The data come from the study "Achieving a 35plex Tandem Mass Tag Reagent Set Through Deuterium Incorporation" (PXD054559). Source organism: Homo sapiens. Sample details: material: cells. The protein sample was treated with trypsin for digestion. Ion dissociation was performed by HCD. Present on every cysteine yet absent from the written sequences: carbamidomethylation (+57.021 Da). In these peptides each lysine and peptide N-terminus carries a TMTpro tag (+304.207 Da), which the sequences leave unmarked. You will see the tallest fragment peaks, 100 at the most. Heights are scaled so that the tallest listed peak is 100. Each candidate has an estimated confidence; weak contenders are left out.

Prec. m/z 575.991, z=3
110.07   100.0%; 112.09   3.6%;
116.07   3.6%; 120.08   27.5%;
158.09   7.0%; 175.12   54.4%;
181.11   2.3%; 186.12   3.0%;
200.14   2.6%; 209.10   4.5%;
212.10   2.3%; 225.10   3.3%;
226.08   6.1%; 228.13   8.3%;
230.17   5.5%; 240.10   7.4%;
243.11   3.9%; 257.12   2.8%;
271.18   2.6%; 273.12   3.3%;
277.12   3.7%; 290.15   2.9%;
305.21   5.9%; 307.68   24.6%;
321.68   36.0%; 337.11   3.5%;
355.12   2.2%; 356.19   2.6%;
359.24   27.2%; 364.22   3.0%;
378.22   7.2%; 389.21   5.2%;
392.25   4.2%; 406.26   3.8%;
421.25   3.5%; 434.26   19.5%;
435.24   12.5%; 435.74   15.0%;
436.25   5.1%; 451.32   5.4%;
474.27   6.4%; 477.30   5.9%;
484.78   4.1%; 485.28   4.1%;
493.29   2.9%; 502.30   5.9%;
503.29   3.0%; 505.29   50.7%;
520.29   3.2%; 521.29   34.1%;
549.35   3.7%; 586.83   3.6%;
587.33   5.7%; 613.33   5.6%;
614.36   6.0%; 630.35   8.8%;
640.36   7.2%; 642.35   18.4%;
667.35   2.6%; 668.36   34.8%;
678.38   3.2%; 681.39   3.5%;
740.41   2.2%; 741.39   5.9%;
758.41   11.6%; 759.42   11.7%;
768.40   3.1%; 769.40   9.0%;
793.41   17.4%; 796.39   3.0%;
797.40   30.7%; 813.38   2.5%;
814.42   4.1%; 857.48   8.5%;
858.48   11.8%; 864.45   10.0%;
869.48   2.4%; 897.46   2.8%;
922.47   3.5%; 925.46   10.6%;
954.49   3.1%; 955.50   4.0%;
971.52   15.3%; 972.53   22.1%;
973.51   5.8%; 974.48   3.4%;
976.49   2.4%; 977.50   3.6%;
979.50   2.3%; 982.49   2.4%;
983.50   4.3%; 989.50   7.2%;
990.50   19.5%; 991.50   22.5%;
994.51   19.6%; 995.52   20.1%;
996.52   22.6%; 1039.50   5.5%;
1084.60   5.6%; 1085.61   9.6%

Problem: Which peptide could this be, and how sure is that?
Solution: EAHLNVQQIVDR
Assignment confidence: confident

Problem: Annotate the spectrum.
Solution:
imm H	110.07
y1	175.12
b2	505.29
b3++	321.68
b1	434.26
b3	642.35
y8	971.52
b5++	435.24
y6	758.41
y5	630.35
y7	857.48
internal-LN	228.13
b4++	378.22
y1-NH3	158.09
a3	614.36
cleaved tag	305.21
a2	477.30
y6-NH3	741.39
y4	502.30
y5-NH3	613.33
y9	1084.60
y3	389.21
internal-AH	209.10
b6++ M+1	485.28
b6++	484.78
a1	406.26
imm R-NH3	112.09
y2-NH3	273.12
y8-NH3	954.49
y2	290.15
internal-QQ	257.12
internal-LN-CO	200.14
internal-VQQ	356.19
b5	869.48
internal-AH-CO	181.11
y6-H2O	740.41

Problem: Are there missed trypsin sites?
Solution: Zero missed sites.